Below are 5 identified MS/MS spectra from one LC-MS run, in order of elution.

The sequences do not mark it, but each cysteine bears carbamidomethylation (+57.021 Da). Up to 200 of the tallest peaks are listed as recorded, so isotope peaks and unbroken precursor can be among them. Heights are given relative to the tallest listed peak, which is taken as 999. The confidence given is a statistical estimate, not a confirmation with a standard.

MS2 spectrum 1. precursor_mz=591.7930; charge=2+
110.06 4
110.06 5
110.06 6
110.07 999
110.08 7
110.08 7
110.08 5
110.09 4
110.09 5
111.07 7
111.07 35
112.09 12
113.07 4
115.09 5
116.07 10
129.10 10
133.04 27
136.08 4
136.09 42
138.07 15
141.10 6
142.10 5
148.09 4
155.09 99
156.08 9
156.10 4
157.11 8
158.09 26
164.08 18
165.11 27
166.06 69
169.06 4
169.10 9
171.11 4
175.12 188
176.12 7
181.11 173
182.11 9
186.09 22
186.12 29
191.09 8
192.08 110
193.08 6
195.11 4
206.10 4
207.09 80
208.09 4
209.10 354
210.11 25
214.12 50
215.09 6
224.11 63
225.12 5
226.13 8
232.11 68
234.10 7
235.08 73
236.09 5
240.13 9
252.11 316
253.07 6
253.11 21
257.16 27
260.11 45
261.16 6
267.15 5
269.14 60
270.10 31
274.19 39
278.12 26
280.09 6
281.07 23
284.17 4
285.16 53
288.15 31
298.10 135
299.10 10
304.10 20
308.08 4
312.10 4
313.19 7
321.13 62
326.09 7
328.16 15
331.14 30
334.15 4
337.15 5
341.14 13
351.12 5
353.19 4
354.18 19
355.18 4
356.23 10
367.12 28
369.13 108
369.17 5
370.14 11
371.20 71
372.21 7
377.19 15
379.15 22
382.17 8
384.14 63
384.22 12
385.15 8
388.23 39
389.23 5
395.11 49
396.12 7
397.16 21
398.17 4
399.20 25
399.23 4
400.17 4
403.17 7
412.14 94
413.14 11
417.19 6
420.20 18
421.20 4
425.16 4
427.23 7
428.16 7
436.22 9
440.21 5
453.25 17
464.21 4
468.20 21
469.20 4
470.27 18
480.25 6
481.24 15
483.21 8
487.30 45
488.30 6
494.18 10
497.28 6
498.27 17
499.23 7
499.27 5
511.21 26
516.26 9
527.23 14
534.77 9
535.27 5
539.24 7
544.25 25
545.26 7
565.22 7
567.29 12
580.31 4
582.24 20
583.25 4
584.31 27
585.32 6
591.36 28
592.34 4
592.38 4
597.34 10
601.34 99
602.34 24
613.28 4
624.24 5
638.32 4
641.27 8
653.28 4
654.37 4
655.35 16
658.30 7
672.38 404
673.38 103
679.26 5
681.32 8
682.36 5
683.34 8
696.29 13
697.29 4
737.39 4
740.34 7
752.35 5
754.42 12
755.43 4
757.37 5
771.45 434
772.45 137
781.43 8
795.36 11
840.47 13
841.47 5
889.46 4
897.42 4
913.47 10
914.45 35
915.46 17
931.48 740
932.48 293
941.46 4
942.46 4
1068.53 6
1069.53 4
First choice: (+43.01)-AHCVANVNVR
How sure: 99%
Also possible: none
Modifications: carbamylation on the N-terminus
Calculated mass: 1181.5724 Da
Neutral mass: 1181.571 Da
Peak assignments: 175.12 y1 +R | 274.19 y2 +V | 388.23 y3 +N | 487.30 y4 +V | 601.34 y5 +N | 672.38 y6 +A | 771.45 y7 +V | 931.48 y8 +C | 1068.53 y9 +H | 534.77 y9^2+ | 252.11 b2 +(+43.01)-AH | 412.14 b3 +C | 511.21 b4 +V | 582.24 b5 +A | 696.29 b6 +N | 795.36 b7 +V | 157.11 y1-18 | 158.09 y1-17 | 257.16 y2-17 | 371.20 y3-17 | 470.27 y4-17 | 584.31 y5-17 | 655.35 y6-17 | 754.42 y7-17 | 914.45 y8-17 | 234.10 b2-18 | 679.26 b6-17 | 224.11 a2 | 384.14 a3 | 483.21 a4 | 171.11 internal VA | 186.09 internal AN | 186.12 internal NV-28 | 214.12 internal NV | 232.11 internal CV-28 | 260.11 internal CV | 270.10 internal HC-28 | 285.16 internal VAN | 298.10 internal HC | 313.19 internal VNV | 328.16 internal NVN | 331.14 internal CVA | 384.22 internal VANV | 397.16 internal HCV | 399.20 internal ANVN | 427.23 internal NVNV | 468.20 internal HCVA | 110.07 Imm-H | 112.09 Imm-R-17 | 133.04 Imm-C(cam) | 176.12 y1 isotope | 225.12 a2 isotope | 253.11 b2 isotope | 299.10 internal HC isotope | 372.21 y3-17 isotope | 385.15 a3 isotope | 389.23 y3 isotope | 398.17 internal HCV isotope | 413.14 b3 isotope | 469.20 internal HCVA isotope | 488.30 y4 isotope | 535.27 y9^2+ isotope | 583.25 b5 isotope | 585.32 y5-17 isotope | 602.34 y5 isotope | 673.38 y6 isotope | 697.29 b6 isotope | 755.43 y7-17 isotope | 772.45 y7 isotope | 915.46 y8-17 isotope | 932.48 y8 isotope | 1069.53 y9 isotope

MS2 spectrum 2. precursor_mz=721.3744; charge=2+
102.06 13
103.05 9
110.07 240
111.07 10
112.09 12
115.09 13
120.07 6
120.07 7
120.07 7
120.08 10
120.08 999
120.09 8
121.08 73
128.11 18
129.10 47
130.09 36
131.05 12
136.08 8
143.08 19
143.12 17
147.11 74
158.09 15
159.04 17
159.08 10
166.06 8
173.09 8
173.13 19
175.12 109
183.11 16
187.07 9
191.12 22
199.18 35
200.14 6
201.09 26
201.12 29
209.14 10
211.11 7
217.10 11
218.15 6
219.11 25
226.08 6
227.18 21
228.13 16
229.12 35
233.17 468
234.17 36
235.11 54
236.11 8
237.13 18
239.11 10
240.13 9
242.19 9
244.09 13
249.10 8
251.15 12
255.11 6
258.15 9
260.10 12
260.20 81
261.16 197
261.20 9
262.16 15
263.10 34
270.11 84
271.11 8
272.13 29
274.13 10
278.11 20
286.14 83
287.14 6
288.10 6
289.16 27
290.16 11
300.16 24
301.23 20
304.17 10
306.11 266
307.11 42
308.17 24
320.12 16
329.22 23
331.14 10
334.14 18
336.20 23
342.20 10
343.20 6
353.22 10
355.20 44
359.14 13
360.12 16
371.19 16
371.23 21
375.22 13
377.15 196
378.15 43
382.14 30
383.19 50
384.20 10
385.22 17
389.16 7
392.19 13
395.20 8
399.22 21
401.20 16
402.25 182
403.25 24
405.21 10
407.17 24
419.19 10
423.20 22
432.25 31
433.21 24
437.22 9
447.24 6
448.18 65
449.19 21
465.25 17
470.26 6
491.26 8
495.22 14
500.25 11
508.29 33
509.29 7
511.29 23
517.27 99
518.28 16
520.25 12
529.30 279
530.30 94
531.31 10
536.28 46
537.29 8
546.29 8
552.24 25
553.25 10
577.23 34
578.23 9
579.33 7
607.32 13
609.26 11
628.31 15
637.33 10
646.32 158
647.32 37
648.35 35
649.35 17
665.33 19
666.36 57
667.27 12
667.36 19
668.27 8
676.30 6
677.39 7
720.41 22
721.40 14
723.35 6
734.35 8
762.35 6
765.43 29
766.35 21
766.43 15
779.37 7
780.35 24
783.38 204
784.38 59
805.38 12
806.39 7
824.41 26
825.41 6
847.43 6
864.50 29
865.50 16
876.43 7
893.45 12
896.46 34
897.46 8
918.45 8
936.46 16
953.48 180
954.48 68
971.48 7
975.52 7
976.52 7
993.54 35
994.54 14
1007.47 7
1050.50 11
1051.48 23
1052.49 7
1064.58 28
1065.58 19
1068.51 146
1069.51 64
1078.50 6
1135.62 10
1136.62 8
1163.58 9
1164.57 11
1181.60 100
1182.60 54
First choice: FLLDGLHEDLNR
How sure: 99%
Also possible: none
Modifications: none
Calculated mass: 1440.7361 Da
Neutral mass: 1440.734 Da
Peak assignments: 175.12 y1 +R | 289.16 y2 +N | 402.25 y3 +L | 517.27 y4 +D | 646.32 y5 +E | 783.38 y6 +H | 392.19 y6^2+ | 896.46 y7 +L | 953.48 y8 +G | 1068.51 y9 +D | 1181.60 y10 +L | 261.16 b2 +FL | 546.29 b5 +LDG | 158.09 y1-17 | 385.22 y3-17 | 500.25 y4-17 | 628.31 y5-18 | 766.35 y6-17 | 936.46 y8-17 | 1050.50 y9-18 | 1051.48 y9-17 | 1163.58 y10-18 | 1164.57 y10-17 | 233.17 a2 | 199.18 internal LL-28 | 200.14 internal LN-28 | 201.12 internal LD-28 | 227.18 internal LL | 228.13 internal LN | 229.12 internal LD | 251.15 internal LH | 286.14 internal LDG | 308.17 internal GLH | 342.20 internal LLD | 382.14 internal HED | 399.22 internal LLDG | 423.20 internal DGLH | 437.22 internal GLHE | 495.22 internal LHED | 102.06 Imm-E | 110.07 Imm-H | 112.09 Imm-R-17 | 120.08 Imm-F | 111.07 Imm-H isotope | 121.08 Imm-F isotope | 234.17 a2 isotope | 262.16 b2 isotope | 287.14 internal LDG isotope | 403.25 y3 isotope | 518.28 y4 isotope | 647.32 y5 isotope | 784.38 y6 isotope | 897.46 y7 isotope | 954.48 y8 isotope | 1052.49 y9-17 isotope | 1069.51 y9 isotope | 1182.60 y10 isotope

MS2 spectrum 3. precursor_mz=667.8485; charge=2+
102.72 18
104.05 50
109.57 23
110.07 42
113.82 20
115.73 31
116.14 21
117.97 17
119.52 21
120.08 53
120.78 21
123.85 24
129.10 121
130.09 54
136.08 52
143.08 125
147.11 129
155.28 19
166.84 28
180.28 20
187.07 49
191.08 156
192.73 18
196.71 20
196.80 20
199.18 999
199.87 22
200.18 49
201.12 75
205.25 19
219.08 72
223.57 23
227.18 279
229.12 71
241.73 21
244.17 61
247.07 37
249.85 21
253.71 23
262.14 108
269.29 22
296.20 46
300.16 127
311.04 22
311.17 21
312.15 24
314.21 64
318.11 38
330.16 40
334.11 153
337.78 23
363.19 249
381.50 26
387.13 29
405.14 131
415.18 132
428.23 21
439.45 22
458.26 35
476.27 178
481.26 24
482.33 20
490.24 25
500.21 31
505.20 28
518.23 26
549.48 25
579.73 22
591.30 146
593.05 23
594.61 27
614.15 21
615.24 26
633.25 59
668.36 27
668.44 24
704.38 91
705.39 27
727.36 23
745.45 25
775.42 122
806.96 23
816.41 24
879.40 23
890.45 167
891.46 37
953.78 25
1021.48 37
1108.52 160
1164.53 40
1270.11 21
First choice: LLSMDALDLTDK
How sure: 99%
Also possible: none
Modifications: none
Calculated mass: 1333.6799 Da
Neutral mass: 1333.682 Da
Peak assignments: 147.11 y1 +K | 262.14 y2 +D | 363.19 y3 +T | 476.27 y4 +L | 591.30 y5 +D | 704.38 y6 +L | 775.42 y7 +A | 890.45 y8 +D | 1021.48 y9 +M | 1108.52 y10 +S | 227.18 b2 +LL | 314.21 b3 +S | 129.10 y1-18 | 130.09 y1-17 | 458.26 y4-18 | 296.20 b3-18 | 199.18 a2 | 187.07 internal DA | 191.08 internal SM-28 | 201.12 internal LS | 219.08 internal SM | 229.12 internal LD | 247.07 internal MD | 300.16 internal DAL | 312.15 internal DLT-18 | 318.11 internal MDA | 330.16 internal DLT | 334.11 internal SMD | 405.14 internal SMDA | 415.18 internal DALD | 104.05 Imm-M | 200.18 a2 isotope | 705.39 y6 isotope | 891.46 y8 isotope

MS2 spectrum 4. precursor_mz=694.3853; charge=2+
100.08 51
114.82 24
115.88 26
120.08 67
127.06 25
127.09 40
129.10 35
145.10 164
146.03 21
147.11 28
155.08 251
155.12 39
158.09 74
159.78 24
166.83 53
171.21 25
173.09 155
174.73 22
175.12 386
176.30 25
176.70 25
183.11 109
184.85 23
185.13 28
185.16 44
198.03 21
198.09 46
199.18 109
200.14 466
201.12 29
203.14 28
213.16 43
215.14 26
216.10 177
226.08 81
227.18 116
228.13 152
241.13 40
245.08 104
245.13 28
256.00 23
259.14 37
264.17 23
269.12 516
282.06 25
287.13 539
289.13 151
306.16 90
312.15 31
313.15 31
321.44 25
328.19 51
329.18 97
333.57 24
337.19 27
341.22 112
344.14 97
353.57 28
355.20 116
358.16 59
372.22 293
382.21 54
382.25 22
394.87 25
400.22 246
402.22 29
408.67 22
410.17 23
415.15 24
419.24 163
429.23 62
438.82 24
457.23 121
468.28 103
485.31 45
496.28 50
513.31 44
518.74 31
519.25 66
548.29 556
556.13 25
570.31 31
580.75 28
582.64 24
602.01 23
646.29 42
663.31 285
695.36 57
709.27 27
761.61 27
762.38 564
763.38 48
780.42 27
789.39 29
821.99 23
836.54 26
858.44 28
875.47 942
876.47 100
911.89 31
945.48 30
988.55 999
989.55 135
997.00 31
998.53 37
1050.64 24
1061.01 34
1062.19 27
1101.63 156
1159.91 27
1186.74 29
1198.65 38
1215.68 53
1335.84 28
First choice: ATNILLVDEIMR
How sure: 99%
Also possible: none
Modifications: none
Calculated mass: 1386.7541 Da
Neutral mass: 1386.756 Da
Peak assignments: 175.12 y1 +R | 306.16 y2 +M | 419.24 y3 +I | 548.29 y4 +E | 663.31 y5 +D | 762.38 y6 +V | 875.47 y7 +L | 988.55 y8 +L | 1101.63 y9 +I | 1215.68 y10 +N | 173.09 b2 +AT | 287.13 b3 +N | 400.22 b4 +I | 513.31 b5 +L | 158.09 y1-17 | 289.13 y2-17 | 402.22 y3-17 | 646.29 y5-17 | 858.44 y7-17 | 429.23 y7-18^2+ | 1198.65 y10-17 | 155.08 b2-18 | 269.12 b3-18 | 382.21 b4-18 | 496.28 b5-17 | 145.10 a2 | 259.14 a3 | 372.22 a4 | 485.31 a5 | 185.16 internal LV-28 | 198.09 internal TN-18 | 199.18 internal IL-28 | 200.14 internal NI-28 | 213.16 internal LV | 216.10 internal TN | 227.18 internal IL | 228.13 internal NI | 245.08 internal DE | 245.13 internal IM | 328.19 internal LVD | 329.18 internal TNI | 341.22 internal NIL | 344.14 internal VDE | 358.16 internal DEI | 457.23 internal LVDE | 763.38 y6 isotope | 876.47 y7 isotope | 989.55 y8 isotope

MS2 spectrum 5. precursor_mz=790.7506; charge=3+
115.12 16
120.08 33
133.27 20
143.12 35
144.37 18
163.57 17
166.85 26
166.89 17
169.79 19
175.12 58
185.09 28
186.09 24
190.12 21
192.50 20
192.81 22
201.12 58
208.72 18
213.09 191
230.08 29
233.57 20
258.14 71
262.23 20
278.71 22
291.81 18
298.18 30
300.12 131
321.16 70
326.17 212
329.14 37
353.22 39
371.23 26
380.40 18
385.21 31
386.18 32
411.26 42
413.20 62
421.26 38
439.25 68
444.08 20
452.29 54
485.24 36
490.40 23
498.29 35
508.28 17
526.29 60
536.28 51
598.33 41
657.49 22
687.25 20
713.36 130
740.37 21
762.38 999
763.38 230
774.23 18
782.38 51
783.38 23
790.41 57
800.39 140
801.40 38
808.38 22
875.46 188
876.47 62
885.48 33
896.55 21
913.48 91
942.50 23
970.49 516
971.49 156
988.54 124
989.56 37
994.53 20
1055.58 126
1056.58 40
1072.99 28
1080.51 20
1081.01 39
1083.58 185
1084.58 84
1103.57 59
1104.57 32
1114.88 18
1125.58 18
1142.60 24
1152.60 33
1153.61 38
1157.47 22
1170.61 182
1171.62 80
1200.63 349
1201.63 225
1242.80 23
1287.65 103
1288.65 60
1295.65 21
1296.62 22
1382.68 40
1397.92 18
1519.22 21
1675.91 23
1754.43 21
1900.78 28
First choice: RNDVLDSLGISPDLLPEDFVR
How sure: 99%
Also possible: none
Modifications: none
Calculated mass: 2369.2227 Da
Neutral mass: 2369.230 Da
Peak assignments: 175.12 y1 +R | 421.26 y3 +FV | 536.28 y4 +D | 762.38 y6 +PE | 875.46 y7 +L | 988.54 y8 +L | 1103.57 y9 +D | 1200.63 y10 +P | 1287.65 y11 +S | 386.18 b3 +RND | 485.24 b4 +V | 598.33 b5 +L | 713.36 b6 +D | 800.39 b7 +S | 913.48 b8 +L | 970.49 b9 +G | 1083.58 b10 +I | 1170.61 b11 +S | 1382.68 b13 +PD | 782.38 b7-18 | 1152.60 b11-18 | 885.48 a8 | 942.50 a9 | 1055.58 a10 | 185.09 internal SP | 201.12 internal SL | 213.09 internal PD | 230.08 internal ND | 258.14 internal SLG | 298.18 internal ISP | 300.12 internal SPD | 326.17 internal PDL | 329.14 internal NDV | 371.23 internal SLGI | 413.20 internal ISPD | 439.25 internal PDLL | 120.08 Imm-F | 763.38 y6 isotope | 876.47 y7 isotope | 971.49 b9 isotope | 989.56 y8 isotope | 1056.58 a10 isotope | 1084.58 b10 isotope | 1104.57 y9 isotope | 1153.61 b11-18 isotope | 1171.62 b11 isotope | 1201.63 y10 isotope | 1288.65 y11 isotope

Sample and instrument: The sample was sourced from Homo sapiens. The sample: clinical group: histologically normal; time: adult; material: monocytes; extract: basic reversed-phase peptide fractionation; method: basic reversed-phase fractionation, LTQ Orbitrap Velos; fraction: 18. Precursors were fragmented using HCD.